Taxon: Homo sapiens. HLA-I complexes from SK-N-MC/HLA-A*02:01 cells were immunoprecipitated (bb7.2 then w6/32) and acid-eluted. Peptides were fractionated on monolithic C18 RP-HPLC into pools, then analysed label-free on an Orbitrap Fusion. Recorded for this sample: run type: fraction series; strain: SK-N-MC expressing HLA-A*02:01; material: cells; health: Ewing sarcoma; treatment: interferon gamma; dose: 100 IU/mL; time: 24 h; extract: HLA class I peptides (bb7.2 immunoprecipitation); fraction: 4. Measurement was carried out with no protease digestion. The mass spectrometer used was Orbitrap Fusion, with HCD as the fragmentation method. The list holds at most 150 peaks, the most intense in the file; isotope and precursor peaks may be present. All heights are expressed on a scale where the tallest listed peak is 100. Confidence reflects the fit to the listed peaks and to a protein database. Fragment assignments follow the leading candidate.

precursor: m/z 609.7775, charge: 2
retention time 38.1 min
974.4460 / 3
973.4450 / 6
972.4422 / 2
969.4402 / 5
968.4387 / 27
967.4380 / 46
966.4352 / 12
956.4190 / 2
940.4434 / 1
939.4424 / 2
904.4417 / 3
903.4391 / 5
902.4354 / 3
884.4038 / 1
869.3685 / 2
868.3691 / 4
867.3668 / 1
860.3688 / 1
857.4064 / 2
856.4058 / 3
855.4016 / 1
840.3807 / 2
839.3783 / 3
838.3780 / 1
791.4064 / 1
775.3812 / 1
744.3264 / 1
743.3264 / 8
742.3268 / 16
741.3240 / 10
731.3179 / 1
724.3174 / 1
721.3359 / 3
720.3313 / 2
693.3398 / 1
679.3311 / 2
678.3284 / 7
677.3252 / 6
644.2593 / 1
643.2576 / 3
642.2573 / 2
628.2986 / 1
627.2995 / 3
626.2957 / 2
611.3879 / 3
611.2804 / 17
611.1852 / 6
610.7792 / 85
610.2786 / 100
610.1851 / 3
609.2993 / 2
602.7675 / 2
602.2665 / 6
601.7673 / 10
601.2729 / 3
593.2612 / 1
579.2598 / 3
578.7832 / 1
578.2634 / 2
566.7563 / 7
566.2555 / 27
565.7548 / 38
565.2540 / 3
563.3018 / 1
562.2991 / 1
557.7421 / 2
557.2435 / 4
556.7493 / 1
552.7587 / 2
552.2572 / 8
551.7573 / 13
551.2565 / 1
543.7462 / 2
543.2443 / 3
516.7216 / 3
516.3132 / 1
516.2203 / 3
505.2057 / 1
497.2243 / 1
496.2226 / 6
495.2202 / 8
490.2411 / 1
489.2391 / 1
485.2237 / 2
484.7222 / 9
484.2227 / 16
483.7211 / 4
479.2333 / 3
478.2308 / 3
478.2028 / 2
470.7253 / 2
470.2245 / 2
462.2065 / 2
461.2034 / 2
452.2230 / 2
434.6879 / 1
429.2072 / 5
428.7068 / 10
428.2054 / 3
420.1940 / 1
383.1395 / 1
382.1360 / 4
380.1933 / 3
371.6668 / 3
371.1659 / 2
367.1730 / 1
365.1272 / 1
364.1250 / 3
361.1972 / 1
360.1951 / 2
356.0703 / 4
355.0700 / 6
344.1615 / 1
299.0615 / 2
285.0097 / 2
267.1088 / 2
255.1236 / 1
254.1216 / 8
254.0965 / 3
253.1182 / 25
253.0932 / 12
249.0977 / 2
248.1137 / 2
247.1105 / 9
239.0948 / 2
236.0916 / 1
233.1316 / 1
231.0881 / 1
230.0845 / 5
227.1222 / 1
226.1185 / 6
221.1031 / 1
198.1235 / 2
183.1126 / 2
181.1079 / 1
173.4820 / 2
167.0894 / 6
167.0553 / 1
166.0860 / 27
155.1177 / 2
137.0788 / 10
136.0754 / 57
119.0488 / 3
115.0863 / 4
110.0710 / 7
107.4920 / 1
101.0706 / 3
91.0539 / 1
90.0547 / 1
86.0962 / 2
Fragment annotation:
mz,ion
90.0547,y(1)
253.1182,y(2)
478.2308,y(4)
593.2612,y(5)
972.4422,y(8)
247.1105,b(2)
360.1951,b(3)
489.2391,b(4)
626.2957,b(5)
741.3240,b(6)
371.1659,b(6)++
838.3780,b(7)
966.4352,b(8)
483.7211,b(8)++
565.2540,b(9)++
461.2034,y(4)-NH3
183.1126,b(2)-CH4SO
562.2991,b(5)-CH4SO
677.3252,b(6)-CH4SO
902.4354,b(8)-CH4SO
364.1250,internal EHD-H2O
380.1933,internal LEH
382.1360,internal EHD
478.2028,internal HDPQ
495.2202,internal LEHD
86.0962,imm(L/I)
101.0706,imm(Q)
110.0710,imm(H)
136.0754,imm(Y)
137.0788,imm(Y) M+1
248.1137,b(2) M+1
254.1216,y(2) M+1
255.1236,y(2) M+2
365.1272,internal EHD-H2O M+1
383.1395,internal EHD M+1
Shortlist:
- VM(ox)LEHDPQYA [secure, 99%]
Modifications: oxidation on M2
Calculated monoisotopic mass: 1217.5387 Da
Explained intensity: 22%
Bonds covered: 8 of 9
From protein: Eukaryotic translation initiation factor 5B (EIF5B, O60841)
Location: 1023-1032
Protein's organism: Homo sapiens
Residues the ladder does not order: V1-M2